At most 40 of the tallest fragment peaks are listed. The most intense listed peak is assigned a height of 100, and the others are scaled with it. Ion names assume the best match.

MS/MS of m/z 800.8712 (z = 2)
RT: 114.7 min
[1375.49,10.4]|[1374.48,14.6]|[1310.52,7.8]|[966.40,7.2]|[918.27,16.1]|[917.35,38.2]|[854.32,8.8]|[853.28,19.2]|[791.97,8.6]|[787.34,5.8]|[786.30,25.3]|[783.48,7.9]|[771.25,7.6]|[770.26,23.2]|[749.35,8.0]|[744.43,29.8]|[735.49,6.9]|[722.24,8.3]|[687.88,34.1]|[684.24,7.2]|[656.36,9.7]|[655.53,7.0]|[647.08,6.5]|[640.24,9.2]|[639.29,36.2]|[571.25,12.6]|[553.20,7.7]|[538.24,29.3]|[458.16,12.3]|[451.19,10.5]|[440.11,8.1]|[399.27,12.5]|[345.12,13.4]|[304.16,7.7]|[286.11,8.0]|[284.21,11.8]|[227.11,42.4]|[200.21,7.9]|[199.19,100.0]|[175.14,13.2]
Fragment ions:
175.14 y1
304.16 y2
451.19 y3
538.24 y4
639.29 y5
786.30 y6
917.35 y7
1374.48 y12
687.88 y12++
744.43 y13++
227.11 b2
284.21 b3
399.27 b4
571.25 b6
684.24 b7
286.11 y2-H2O
735.49 y13-H2O++
553.20 b6-H2O
199.19 a2
656.36 a7
791.97 precursor-H2O++
640.24 y5 13C
918.27 y7 13C
1375.49 y12 13C
Sequence: LLGDGDLMM[+15.9949]TSFER 60%; or LLGDGDLM[+15.9949]MTSFER 40%
These differ only in where the modification sits.
Taxon: Mus musculus
Observed mass: 1599.728 Da

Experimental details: Species sampled: Mus musculus. Sample details: material: cells; treatment: bait: wild-type EGFP-ANKRD11. Peptides were produced with trypsin as the protease. Tandem mass spectra were obtained by HCD. Fragment tolerance: 0.5 m/z.